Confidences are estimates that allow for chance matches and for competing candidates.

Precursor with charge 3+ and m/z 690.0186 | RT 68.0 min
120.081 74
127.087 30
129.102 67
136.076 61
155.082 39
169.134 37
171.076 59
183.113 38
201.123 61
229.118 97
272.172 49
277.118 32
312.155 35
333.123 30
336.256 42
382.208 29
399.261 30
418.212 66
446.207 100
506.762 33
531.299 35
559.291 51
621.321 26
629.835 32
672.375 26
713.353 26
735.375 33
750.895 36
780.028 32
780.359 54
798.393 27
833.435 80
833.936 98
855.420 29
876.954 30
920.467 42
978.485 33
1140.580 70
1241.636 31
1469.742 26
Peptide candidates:
1. LDSSPVDLTPRPGSHTIEF	good, 90%
Modifications: none
Elemental formula: C91H142N24O31
Calculated monoisotopic mass: 2067.0273 Da
Precursor error: +3.2 ppm
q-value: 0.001
Organism: Homo sapiens
Neutral mass: 2067.034 Da
Labelled peaks: 833.936 y15^2+ isotope | 229.118 b2 | 833.435 y15^2+ | 120.081 F immonium | 1140.580 y10 | 201.123 a2 | 920.467 y17^2+ | 312.155 int PVD | 735.375 y13^2+ | 277.118 y2-H2O | 1241.636 y11 | 876.954 y16^2+ | 621.321 y11^2+ | 1469.742 y13

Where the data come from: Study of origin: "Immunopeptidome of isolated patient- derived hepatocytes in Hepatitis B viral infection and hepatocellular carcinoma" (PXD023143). Source organism: Homo sapiens. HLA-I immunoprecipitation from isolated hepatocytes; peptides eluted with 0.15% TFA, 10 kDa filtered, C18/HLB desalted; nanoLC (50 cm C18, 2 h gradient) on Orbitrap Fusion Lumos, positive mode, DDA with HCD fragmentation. Take into account that no protease digestion was applied to these peptides. The instrument was Orbitrap Fusion Lumos, and the fragmentation method was HCD.